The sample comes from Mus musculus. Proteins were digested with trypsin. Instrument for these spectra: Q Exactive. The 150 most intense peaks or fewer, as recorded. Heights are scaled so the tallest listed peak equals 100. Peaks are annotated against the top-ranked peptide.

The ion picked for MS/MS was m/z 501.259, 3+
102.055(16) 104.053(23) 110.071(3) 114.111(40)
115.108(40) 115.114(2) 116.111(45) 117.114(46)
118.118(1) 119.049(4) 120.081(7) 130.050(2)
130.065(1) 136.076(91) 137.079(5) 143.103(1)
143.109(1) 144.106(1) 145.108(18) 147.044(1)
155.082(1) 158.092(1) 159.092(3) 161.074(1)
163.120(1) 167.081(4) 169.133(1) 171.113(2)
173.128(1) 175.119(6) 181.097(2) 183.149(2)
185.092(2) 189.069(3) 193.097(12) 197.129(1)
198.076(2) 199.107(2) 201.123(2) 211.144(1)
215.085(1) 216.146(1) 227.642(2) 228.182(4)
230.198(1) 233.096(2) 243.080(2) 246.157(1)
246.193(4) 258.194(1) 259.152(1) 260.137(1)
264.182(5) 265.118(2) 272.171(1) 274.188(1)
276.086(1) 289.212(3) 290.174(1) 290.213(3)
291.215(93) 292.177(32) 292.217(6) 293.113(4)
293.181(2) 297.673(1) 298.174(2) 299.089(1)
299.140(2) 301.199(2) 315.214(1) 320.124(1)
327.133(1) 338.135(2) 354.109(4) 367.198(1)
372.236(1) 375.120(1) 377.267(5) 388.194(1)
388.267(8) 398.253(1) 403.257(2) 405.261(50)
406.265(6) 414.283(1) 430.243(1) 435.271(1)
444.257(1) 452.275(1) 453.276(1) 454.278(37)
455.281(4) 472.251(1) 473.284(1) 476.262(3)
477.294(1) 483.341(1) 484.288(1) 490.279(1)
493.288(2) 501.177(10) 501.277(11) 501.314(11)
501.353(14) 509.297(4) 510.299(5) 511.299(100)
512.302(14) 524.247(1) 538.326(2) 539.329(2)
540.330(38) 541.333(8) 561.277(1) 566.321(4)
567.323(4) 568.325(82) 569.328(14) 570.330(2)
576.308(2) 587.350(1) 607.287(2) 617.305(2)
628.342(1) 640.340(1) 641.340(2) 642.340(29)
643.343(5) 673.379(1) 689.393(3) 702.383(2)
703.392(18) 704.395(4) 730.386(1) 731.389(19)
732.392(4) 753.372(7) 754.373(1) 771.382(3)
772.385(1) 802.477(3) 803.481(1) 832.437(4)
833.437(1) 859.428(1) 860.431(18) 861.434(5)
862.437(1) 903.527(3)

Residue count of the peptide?
Peptide length = 9 residues.

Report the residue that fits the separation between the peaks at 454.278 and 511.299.
The gap equals 57.021 and corresponds to glycine (G), which has a residue mass of 57.021.

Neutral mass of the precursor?
Neutral mass: 1500.755 Da; formula: (m/z − 1.00728) × 3.

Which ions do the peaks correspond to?
511.30 (y3); 291.22 (y1); 136.08 (Y immonium); 568.33 (b3); 405.26 (b2); 117.11 (reporter); 116.11 (reporter); 115.11 (reporter); 114.11 (reporter); 540.33 (a3); 454.28 (y2); 292.18 (b1); 642.34 (y4); 104.05 (M immonium); 731.39 (b4); 145.11 (tag ion); 703.39 (a4); 860.43 (b5); 102.06 (E immonium); 512.30 (y3 13C); 569.33 (b3 13C); 541.33 (a3 13C); 753.37 (y5-H2O); 120.08 (F immonium); 292.22 (y1 13C); 406.27 (b2 13C); 264.18 (a1); 643.34 (y4 13C); 137.08 (Y immonium 13C); 377.27 (a2); 861.43 (b5 13C); 293.11 (internal YE); 455.28 (y2 13C); 832.44 (a5); 732.39 (b4 13C); 704.40 (a4 13C); 771.38 (y5); 189.07 (internal MG); 293.18 (b1 13C); 227.64 (y2²⁺); 115.11 (reporter); 265.12 (internal YE-CO); 570.33 (b3 13C2); 299.14 (internal YY-CO); 493.29 (y3-H2O); 274.19 (y1-NH3); 862.44 (b5 13C2); 161.07 (internal MG-CO); 754.37 (y5-H2O 13C); 833.44 (a5 13C); 772.39 (y5 13C); 327.13 (internal YY); 118.12 (reporter 13C)

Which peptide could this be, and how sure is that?
(itraq4)-FLYYEMGYK(itraq4) (very high, 99%)

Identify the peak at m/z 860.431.
At m/z 860.431 the ion is b5, which denotes the first 5 residues (FLYYE), charge 1+.